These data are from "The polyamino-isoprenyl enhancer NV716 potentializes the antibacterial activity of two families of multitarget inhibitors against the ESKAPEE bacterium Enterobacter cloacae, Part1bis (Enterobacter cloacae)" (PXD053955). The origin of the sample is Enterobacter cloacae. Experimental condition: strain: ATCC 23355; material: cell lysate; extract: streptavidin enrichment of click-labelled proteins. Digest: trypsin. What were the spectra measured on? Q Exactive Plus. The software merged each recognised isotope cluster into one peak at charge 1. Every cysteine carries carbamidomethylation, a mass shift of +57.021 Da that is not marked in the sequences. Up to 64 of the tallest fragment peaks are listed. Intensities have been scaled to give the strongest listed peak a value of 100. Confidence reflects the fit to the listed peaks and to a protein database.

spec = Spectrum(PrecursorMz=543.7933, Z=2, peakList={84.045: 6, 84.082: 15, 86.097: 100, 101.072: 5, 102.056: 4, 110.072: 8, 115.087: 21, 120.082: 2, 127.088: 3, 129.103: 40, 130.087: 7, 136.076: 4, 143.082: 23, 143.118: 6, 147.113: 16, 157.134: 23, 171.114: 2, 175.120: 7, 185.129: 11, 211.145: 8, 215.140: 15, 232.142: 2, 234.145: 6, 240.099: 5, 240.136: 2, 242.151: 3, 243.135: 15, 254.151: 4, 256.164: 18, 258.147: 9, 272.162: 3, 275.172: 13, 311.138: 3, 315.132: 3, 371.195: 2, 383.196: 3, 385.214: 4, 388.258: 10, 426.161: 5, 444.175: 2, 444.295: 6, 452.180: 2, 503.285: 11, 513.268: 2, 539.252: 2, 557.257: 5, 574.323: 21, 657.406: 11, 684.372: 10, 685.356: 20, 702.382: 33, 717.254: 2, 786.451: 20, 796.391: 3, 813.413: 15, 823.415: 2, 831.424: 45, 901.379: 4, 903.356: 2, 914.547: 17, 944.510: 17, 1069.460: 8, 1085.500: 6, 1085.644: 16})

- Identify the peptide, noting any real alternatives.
  AALEQADIQK (confidence 99%)

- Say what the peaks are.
  147.113	y1
275.172	y2
388.258	y3
503.285	y4
574.323	y5
702.382	y6
831.424	y7
944.510	y8
143.082	b2
256.164	b3
385.214	b4
513.268	b5
129.103	y1-H2O
130.087	y1-NH3
258.147	y2-NH3
684.372	y6-H2O
685.356	y6-NH3
813.413	y7-H2O
115.087	a2
157.134	AL-CO internal
185.129	AL internal
215.140	LE-CO internal
242.151	IQ internal
243.135	LE internal
315.132	QAD internal
371.195	LEQ internal
444.175	EQAD internal
84.045	imm E-H2O
84.082	imm K-NH3
86.097	imm L/I
101.072	imm Q
102.056	imm E

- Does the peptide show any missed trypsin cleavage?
  It has none.

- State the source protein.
  Dipeptidyl carboxypeptidase (TUM16652_32180, A0ABD0BX08), residues 310 to 319; the same sequence is also encoded elsewhere (other genes: 1).

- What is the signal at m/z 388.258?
  The ion y3 gives the peak at m/z 388.258; it corresponds to the last 3 residues (IQK), charge 1+.

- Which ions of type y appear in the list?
  y1, y2, y3, y4, y5, y6, y7 and y8.